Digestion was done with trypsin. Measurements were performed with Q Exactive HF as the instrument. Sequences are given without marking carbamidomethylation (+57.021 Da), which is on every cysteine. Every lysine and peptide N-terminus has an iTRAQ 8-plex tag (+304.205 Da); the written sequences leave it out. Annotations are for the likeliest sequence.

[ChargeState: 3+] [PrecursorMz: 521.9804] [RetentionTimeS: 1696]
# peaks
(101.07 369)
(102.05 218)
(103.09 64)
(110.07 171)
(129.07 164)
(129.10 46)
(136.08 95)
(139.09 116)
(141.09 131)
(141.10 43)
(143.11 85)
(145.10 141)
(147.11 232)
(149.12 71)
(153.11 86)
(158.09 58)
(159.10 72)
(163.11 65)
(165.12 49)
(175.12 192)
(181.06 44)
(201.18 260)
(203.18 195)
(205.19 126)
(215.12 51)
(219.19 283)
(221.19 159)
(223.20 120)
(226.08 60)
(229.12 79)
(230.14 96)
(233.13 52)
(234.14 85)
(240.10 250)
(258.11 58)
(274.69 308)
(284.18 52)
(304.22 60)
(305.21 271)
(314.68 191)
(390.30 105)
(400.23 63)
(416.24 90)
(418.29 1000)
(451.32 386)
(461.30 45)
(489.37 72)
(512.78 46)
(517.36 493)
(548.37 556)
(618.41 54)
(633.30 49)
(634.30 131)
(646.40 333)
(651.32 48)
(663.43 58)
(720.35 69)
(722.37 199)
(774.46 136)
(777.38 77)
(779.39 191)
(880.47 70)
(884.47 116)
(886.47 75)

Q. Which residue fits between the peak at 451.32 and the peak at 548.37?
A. Observed difference: 97.05. Matching residue: proline (P). Residue mass: 97.05.

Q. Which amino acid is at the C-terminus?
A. Lysine, written K.

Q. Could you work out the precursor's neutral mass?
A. 1562.919 Da, found by subtracting 1.00728 from the m/z and multiplying the difference by 3.

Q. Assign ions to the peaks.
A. 451.32 y1 +K | 548.37 y2 +P | 274.69 y2²⁺ | 418.29 b1 +L | 517.36 b2 +V | 646.40 b3 +E | 774.46 b4 +Q | 390.30 a1 | 489.37 a2 | 618.41 a3 | 101.07 Imm-Q | 102.05 Imm-E | 305.21 intact tag

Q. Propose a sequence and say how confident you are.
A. LVEQQNPK - very high, 99%

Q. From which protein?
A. WD40 repeat-containing protein SMU1 (SMU1, A0A8C2S371), residues 157 to 164 (other genes whose proteins hold it: 1).

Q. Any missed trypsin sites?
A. No missed cleavages.

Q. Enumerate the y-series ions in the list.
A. y1 and y2.

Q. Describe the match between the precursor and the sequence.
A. Using the theoretical m/z of 521.9820, one obtains an error of -3.1 ppm.